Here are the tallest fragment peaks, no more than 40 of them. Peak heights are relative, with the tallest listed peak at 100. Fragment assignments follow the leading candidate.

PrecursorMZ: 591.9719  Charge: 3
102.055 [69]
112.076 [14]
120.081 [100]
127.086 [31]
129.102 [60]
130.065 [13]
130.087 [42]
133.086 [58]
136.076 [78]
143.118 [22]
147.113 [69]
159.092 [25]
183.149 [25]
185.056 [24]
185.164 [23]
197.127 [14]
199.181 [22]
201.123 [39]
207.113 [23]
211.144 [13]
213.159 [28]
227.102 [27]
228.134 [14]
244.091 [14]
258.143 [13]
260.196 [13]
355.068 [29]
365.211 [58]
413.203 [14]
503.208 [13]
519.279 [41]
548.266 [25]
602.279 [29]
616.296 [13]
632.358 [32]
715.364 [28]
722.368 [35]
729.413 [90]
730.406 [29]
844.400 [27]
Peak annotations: [(147.113, "y1 +K"), (519.279, "y5"), (632.358, "y6 +L"), (729.413, "y7 +P"), (365.211, "y7(2+)"), (211.144, "b2 +IP"), (616.296, "b5 +EFE"), (715.364, "b6 +V"), (844.400, "b7 +E"), (129.102, "y1-18"), (130.087, "y1-17"), (201.123, "y2-17"), (183.149, "a2"), (227.102, "internal-PE"), (244.091, "internal-EN"), (413.203, "internal-PLSD"), (602.279, "internal-PEFEV"), (102.055, "imm. E"), (120.081, "imm. F")]
Peptide: IPEFEVENSPLSDVAK
Reliability: confident, 99%
Next best: nothing close
Elemental formula: C79H124N18O28
Calculated monoisotopic mass: 1772.8832 Da
Mass error: +6.0 ppm
Share of listed intensity explained: 59%
Bonds covered: 8 of 15
Protein match: HAUS augmin-like complex subunit 6 (HAUS6, Q7Z4H7)
Protein positions: 499-514
Species: Homo sapiens
Order not shown by the fragments: I1-P2, E3-E5, N8-S9, S12-A15

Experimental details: Source species: Homo sapiens. Experimental condition: material: colorectal tissue, microdissected cells (FFPE); clinical group: cancer. Digestion enzyme: trypsin. Fragmentation = HCD.